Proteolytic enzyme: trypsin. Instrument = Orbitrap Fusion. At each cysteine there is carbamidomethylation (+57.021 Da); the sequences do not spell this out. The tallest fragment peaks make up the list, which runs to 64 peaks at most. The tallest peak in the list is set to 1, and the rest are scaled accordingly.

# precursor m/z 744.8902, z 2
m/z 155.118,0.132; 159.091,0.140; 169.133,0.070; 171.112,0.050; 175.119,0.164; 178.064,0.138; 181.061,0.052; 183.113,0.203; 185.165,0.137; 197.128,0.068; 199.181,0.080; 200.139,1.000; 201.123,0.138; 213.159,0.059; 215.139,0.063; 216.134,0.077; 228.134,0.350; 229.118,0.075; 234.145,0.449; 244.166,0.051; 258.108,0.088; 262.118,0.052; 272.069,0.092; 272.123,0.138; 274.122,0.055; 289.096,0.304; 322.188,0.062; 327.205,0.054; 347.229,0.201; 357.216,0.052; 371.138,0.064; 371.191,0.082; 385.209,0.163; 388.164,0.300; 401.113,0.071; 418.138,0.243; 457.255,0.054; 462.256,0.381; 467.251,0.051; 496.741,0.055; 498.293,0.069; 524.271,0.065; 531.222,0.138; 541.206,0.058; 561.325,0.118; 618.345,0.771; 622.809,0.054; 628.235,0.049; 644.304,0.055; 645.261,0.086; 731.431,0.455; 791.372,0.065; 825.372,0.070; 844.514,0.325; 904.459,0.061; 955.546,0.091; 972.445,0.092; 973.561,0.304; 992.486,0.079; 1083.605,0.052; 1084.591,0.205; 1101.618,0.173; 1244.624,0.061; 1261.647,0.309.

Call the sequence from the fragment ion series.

Precursor m/z = 744.8902, charge = 2+, neutral mass = 1487.766 Da.

In the y series, reading runs from the C-terminus and begins at water plus a proton (19.018):
y2 234.145: +215.127 = a gap that fits K + S (order open)
y3 347.229: +113.084 = L/I
y4 462.256: +115.027 = D
y5 561.325: +99.069 = V
y6 618.345: +57.020 = G
y7 731.431: +113.086 = L/I
y8 844.514: +113.083 = L/I
y9 973.561: +129.047 = E
y10 1101.618: +128.057 = Q
y11 1261.647: +160.029 = C(+57.02)
How far from the last y ion to MH+? 227.13 = a gap that fits A + R, or L/I + N, or Q + V (order open)

b ladder, starting at 1.007 for a proton, read from the N-terminus:
b2 228.134: +227.127 = a gap that fits A + R, or L/I + N, or Q + V (order open)
b3 388.164: +160.030 = C(+57.02)
b5 645.261: +257.097 = a gap that fits A + W, or C(+57.02) + P, or E + Q (order open)

Reading, N- to C-terminus: [227.127 Da]CQELLGVDL[215.127 Da] (unresolved stretches are given as masses). L is written for L/I.

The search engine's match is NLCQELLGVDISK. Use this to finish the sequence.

The gap of 227.127 is NL, calculated 227.127.
The gap of 215.127 is SK, calculated 215.127.
Whole peptide: calculated 1487.765 Da, measured 1487.766.

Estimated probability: 0.99
Fragment ions: LG internal = 171.112, IS-H2O internal = 183.113, a2+ = 200.139, IS internal = 201.123, y2-H2O+ = 216.134, b2+ = 228.134, DI internal = 229.118, y2+ = 234.145, QE internal = 258.108, GVD internal = 272.123, LC internal = 274.122, CQ internal = 289.096, y3+ = 347.229, y7-H2O++ = 357.216, b3-NH3+ = 371.138, QEL internal = 371.191, LGVD internal = 385.209, b3+ = 388.164, CQE internal = 418.138, y4+ = 462.256, LCQE internal = 531.222, y5+ = 561.325, y6+ = 618.345, y11-NH3++ = 622.809, b5-NH3+ = 628.235, b5+ = 645.261, y7+ = 731.431, y8+ = 844.514, y9-H2O+ = 955.546, y9+ = 973.561, y10-H2O+ = 1083.605, y10-NH3+ = 1084.591, y10+ = 1101.618, y11-NH3+ = 1244.624, y11+ = 1261.647